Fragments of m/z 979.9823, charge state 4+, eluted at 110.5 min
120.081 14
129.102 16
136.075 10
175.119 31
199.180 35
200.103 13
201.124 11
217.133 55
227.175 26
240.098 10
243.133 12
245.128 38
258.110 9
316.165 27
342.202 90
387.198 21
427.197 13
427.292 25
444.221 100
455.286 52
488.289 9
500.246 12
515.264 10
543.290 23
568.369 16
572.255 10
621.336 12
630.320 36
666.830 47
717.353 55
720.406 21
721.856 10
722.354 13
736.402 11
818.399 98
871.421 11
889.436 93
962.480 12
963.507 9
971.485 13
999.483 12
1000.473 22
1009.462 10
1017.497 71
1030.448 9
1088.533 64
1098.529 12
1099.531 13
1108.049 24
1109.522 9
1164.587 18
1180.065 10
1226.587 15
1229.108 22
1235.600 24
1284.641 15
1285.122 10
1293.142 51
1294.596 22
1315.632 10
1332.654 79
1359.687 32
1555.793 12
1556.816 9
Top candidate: ILDILGETC(cam)KSEPVKEEGSELEQPFAQATSSVGPDR [0.99]
Modified residues: carbamidomethylation on C9
Chemical formula: C167H270N44O62S
Calculated monoisotopic mass: 3915.9048 Da
Explained intensity: 85%
Cleavages seen: 21 of 35
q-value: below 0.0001
Stretches of unproven order: G6-E12, P13-V14, K15-E20, P34-D35
Assignments: 175.119: y1, 387.198: y3, 444.221: y4, 543.290: y5, 630.320: y6, 717.353: y7, 818.399: y8, 889.436: y9, 1017.497: y10, 1088.533: y11, 1235.600: y12, 1332.654: y13, 666.830: y13 2+, 227.175: b2, 342.202: b3, 455.286: b4, 568.369: b5, 1359.687: b12, 1555.793: b14, 1108.049: b20 2+, 1164.587: b21 2+, 1229.108: b22 2+, 1293.142: b23 2+, 427.197: y4-NH3, 871.421: y9-H2O, 999.483: y10-H2O, 1000.473: y10-NH3, 500.246: y10-H2O 2+, 1315.632: y13-NH3, 721.856: y14-H2O 2+, 1099.531: b20-NH3 2+, 199.180: a2, 427.292: a4, 200.103: int AQ, 217.133: int PF-CO, 240.098: int EQ-H2O, 243.133: int EL, 245.128: int PF, 258.110: int EQ, 316.165: int PFA, 515.264: int PFAQA, 120.081: immonium F, 722.354: y14-H2O 2+ iso1

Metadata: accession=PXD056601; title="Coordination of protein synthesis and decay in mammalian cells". The sample derives from Mus musculus. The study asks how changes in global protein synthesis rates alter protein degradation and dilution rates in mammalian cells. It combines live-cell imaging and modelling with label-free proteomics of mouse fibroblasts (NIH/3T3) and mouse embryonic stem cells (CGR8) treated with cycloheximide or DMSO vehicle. Cleavage enzyme: trypsin. Setup: Orbitrap Exploris 480, HCD.